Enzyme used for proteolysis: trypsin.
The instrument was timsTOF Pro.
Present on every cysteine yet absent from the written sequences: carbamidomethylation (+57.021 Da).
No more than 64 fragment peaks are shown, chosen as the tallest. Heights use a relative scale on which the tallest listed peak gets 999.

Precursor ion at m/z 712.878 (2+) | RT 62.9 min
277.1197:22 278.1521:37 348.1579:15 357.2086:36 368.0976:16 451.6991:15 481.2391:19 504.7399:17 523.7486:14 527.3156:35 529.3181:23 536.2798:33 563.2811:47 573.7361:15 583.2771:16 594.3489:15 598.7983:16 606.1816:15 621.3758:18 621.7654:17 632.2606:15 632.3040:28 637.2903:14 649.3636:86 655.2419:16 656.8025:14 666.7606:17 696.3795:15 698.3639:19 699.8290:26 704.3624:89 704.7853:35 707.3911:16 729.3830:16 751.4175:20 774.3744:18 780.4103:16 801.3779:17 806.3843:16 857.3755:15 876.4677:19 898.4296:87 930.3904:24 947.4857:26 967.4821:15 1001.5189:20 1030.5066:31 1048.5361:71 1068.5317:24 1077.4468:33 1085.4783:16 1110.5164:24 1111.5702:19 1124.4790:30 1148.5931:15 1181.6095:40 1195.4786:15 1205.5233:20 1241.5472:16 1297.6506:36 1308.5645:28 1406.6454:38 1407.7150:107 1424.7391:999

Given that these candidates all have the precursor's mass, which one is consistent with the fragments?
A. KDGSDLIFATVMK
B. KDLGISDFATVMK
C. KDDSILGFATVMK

B; KDLGISDFATVMK. In terms of matched b and y ions, the counts are 6 for A, 10 for B and 6 for C.

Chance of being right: 0.99
Ions assigned: y2 at 278.1521, b3 at 357.2086, b5 at 527.3156, y6 at 696.3795, precursor-NH3++ at 704.3624, b7 at 729.3830, y8 at 898.4296, b9 at 947.4857, b10-H2O at 1030.5066, b10 at 1048.5361, y10 at 1068.5317, y11 at 1181.6095, precursor at 1424.7391